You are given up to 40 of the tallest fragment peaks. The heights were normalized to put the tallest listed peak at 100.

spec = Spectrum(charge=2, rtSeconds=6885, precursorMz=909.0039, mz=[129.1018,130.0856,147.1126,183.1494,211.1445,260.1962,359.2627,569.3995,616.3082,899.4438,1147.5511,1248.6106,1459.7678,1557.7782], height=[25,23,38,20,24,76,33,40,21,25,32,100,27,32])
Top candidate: ERELIEETFTPLVLK
How sure: high
Mods: none; Molecular formula: C83H137N19O26; Theoretical neutral mass: 1815.9982 Da; Precursor mass error: -2.7 ppm; Explained intensity: 85%; Bonds covered: 6 of 14; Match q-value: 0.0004; Residues whose order the peaks leave open: E1-E7, T8-F9, P11-L12
Labelled peaks: 129.1018 -> y1-18, 130.0856 -> y1-17, 147.1126 -> y1, 183.1494 -> int PL-28, 211.1445 -> int PL, 260.1962 -> y2, 359.2627 -> y3, 569.3995 -> y5, 899.4438 -> b7, 1147.5511 -> b9, 1248.6106 -> b10

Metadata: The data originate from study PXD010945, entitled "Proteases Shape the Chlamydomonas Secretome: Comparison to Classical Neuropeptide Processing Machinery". The sample was taken from Chlamydomonas reinhardtii. Sample details: material: soluble secretome of mating gametes; extract: SDS-PAGE gel slice, tryptic digest. Peptides were produced with trypsin as the protease. Instrument used: Orbitrap Fusion.